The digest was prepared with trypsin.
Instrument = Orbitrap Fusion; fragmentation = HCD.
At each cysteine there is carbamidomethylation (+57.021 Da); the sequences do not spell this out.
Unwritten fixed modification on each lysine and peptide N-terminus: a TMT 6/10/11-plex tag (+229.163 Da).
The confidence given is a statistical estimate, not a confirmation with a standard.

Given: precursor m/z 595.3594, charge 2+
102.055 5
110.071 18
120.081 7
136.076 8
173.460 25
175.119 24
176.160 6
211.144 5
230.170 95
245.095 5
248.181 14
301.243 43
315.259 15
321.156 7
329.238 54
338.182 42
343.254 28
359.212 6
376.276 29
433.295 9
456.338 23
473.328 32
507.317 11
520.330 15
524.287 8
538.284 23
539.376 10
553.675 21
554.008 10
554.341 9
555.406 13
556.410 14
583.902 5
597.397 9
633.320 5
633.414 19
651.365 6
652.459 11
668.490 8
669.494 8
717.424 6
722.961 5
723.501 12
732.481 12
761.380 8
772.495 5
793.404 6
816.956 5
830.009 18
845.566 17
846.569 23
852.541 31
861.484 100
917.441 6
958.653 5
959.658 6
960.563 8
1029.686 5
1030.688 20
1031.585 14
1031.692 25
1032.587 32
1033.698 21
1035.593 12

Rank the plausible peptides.
  VPLLAEYR - 99%

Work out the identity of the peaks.
102.055 → imm. E
136.076 → imm. Y
175.119 → y(1)
230.170 → whole tag
301.243 → a(1)
321.156 → y(2)-NH3
329.238 → b(1)
338.182 → y(2)
539.376 → b(3)
652.459 → b(4)
723.501 → b(5)
852.541 → b(6)
861.484 → y(7)
Further peaks fit a co-eluting peptide: ILVLSGK [z=2] - y(1) 376.276, y(2) 433.295, b(2) 456.338, y(3) 520.330, b(3) 555.406, y(4) 633.414, b(4) 668.490, y(5) 732.481, y(6) 845.566